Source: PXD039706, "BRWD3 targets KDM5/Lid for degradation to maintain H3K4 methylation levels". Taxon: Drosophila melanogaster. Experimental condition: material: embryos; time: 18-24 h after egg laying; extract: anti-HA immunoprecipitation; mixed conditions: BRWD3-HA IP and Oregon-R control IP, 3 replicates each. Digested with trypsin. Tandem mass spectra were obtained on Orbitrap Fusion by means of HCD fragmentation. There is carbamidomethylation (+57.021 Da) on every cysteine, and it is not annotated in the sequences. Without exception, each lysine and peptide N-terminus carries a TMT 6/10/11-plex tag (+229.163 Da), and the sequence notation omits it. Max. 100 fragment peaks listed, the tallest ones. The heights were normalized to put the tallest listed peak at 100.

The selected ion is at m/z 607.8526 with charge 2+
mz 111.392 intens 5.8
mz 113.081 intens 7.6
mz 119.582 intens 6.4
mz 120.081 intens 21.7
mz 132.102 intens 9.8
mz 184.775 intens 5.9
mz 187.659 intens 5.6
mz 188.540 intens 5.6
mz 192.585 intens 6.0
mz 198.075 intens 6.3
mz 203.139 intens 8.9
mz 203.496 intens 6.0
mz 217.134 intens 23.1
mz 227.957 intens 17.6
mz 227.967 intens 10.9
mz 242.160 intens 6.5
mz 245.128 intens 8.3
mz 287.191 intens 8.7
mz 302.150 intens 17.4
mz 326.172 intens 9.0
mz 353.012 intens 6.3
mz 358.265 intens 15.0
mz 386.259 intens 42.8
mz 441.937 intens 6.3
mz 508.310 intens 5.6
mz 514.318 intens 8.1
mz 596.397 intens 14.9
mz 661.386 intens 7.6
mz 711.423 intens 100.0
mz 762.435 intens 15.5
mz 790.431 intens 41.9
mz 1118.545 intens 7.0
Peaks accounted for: {"F immonium": 120.08, "y1": 132.10, "y2": 203.14, "internal-PF-28": 217.13, "internal-PF": 245.13, "b1": 287.19, "internal-PFG": 302.15, "internal-PLD": 326.17, "a2": 358.27, "b2": 386.26, "b4": 596.40, "b5": 711.42}
First choice: GVPLDPFGAL, 0.99
Molecular formula: C55[13C]4H92N11[15N]O15; Calculated mass: 1213.6910 Da; Precursor error: -0.3 ppm; Matched intensity: 60%; Bonds covered: 6 of 9; Order not shown by the fragments: P3-L4, P6-G8